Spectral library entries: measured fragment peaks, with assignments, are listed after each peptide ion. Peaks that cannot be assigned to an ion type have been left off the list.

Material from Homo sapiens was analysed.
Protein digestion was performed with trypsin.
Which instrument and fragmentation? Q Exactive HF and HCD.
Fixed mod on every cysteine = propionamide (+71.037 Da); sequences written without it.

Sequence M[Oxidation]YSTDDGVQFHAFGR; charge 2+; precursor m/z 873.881
(136.076 70) imm(Y) / (175.119 77) y1
(232.141 40) y2 / (283.111 100) a2
(311.107 57) b2 / (379.210 33) y3
(398.139 20) b3 / (450.248 54) y4
(587.307 57) y5 / (734.378 48) y6
(862.432 71) y7 / (1018.525 77) y9
(1133.546 54) y10 / (1248.579 39) y11
(1349.630 50) y12 / (1436.664 67) y13
P(correct): 99%

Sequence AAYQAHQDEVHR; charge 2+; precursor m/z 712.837
(101.071 11) imm(Q) / (110.072 21) imm(H)
(115.086 10) a2 / (136.076 68) imm(Y)
(175.119 60) y1 / (292.130 34) internal YQ
(306.145 17) b3 / (312.179 21) y2
(411.249 17) y3 / (434.201 16) b4
(460.723 31) y7++ / (496.238 15) y8++
(505.245 16) b5 / (540.290 32) y4
(551.264 19) y9-H2O++ / (551.758 22) y9-NH3++
(560.261 12) y9++ / (614.306 15) a6
(641.800 43) y10++ / (642.301 46) b6
(655.313 33) y5 / (677.320 16) y11++
(703.832 35) parent-H2O++ / (704.330 52) parent-NH3++
(766.334 10) y6-NH3 / (770.345 11) b7
(783.373 61) y6 / (885.376 14) b8
(920.434 100) y7 / (991.470 85) y8
(1014.411 11) b9 / (1119.516 22) y9
(1250.532 11) b11
P(correct): 99%

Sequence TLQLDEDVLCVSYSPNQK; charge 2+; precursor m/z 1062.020
(147.113 11) y1 / (187.145 41) a2
(215.140 27) b2 / (242.150 24) internal LQ
(275.172 9) y2 / (340.160 15) internal PNQ
(343.199 45) b3 / (357.177 16) internal QLD
(469.245 16) y4-NH3 / (486.270 98) y4
(571.313 18) b5 / (573.300 66) y5
(736.362 33) y6 / (797.369 14) b7-H2O
(815.383 16) b7 / (823.393 95) y7
(896.438 19) b8-H2O / (914.446 17) b8
(922.467 39) y8 / (1009.513 15) b9-H2O
(1027.541 11) b9 / (1053.016 11) parent-H2O++
(1053.523 15) parent-NH3++ / (1096.513 100) y9
(1209.598 75) y10 / (1290.643 48) y11-H2O
(1308.674 26) y11 / (1423.677 31) y12
(1552.746 29) y13 / (1667.774 46) y14
(1780.847 37) y15
P(correct): 99%

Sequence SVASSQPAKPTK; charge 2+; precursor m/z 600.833
(84.081 4) imm(K-NH3) / (101.071 9) imm(Q)
(129.102 19) y1-H2O / (131.081 3) internal AS-CO
(147.112 12) y1 / (159.076 10) internal AS
(159.113 100) a2 / (171.113 4) internal VA
(187.108 79) b2 / (200.138 5) internal AK
(216.097 7) internal SQ / (248.160 4) y2
(258.145 32) b3 / (297.192 38) internal PAK
(327.167 7) b4-H2O / (345.215 41) y3
(374.169 4) internal ASSQ / (414.197 9) b5-H2O
(428.744 5) y8++ / (472.265 17) y9++
(473.306 8) y4 / (498.780 7) y10-H2O++
(499.266 4) y10-NH3++ / (507.785 31) y10++
(542.257 5) b6-H2O / (592.309 10) parent-NH3++
(623.391 4) y6-H2O / (641.398 90) y6
(752.439 16) y7-NH3 / (769.454 7) y7
(856.491 22) y8 / (926.485 6) y9-NH3
(943.521 37) y9 / (996.552 5) y10-H2O
(1014.558 61) y10
P(correct): 99%